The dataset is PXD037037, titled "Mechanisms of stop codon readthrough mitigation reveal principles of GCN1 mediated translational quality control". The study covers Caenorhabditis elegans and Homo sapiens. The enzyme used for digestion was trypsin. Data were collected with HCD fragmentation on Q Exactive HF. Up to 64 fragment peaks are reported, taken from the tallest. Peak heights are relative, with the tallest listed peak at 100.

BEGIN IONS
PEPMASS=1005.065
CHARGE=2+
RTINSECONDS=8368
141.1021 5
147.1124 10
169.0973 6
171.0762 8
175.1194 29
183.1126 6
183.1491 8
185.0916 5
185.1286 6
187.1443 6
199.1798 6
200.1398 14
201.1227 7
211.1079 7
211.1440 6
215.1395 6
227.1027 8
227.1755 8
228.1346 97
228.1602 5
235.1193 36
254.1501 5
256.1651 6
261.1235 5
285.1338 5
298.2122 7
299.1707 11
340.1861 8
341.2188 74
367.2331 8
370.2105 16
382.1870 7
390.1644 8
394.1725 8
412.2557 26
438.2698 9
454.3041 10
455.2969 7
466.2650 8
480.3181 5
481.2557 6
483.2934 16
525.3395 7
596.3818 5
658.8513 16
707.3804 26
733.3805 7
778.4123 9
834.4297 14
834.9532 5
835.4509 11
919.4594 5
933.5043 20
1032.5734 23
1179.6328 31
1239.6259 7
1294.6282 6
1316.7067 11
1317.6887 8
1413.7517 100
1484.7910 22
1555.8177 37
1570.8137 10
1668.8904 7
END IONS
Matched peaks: 175.1194 -> y1 | 733.3805 -> y6 | 834.4297 -> y7 | 933.5043 -> y8 | 1032.5734 -> y9 | 1179.6328 -> y10 | 1316.7067 -> y11 | 658.8513 -> y11++ | 1413.7517 -> y12 | 707.3804 -> y12++ | 1484.7910 -> y13 | 1555.8177 -> y14 | 778.4123 -> y14++ | 1668.8904 -> y15 | 834.9532 -> y15++ | 228.1346 -> b2 | 341.2188 -> b3 | 454.3041 -> b4 | 525.3395 -> b5 | 596.3818 -> b6 | 211.1079 -> b2-NH3 | 200.1398 -> a2 | 141.1021 -> int(AP-CO) | 169.0973 -> int(AP) | 183.1126 -> int(VT-H2O) | 185.1286 -> int(IA) | 187.1443 -> int(TL-CO) | 199.1798 -> int(LI-CO) | 201.1227 -> int(VT) | 215.1395 -> int(TL) | 227.1755 -> int(LI) | 235.1193 -> int(PH) | 256.1651 -> int(IAA) | 285.1338 -> int(HF) | 298.2122 -> int(LIA) | 382.1870 -> int(PHF) | 412.2557 -> int(NLIA) | 481.2557 -> int(PHFV)
Peptide call: INLIAAPHFVVTTQTLDR
Match probability: 99%
PTMs: none
Chemical formula: C91H149N25O26
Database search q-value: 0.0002
Source protein: Eukaryotic translation initiation factor 2 subunit 1 (eif-2alpha, Q9BKU3)
Location: 223-240
Organism: Caenorhabditis elegans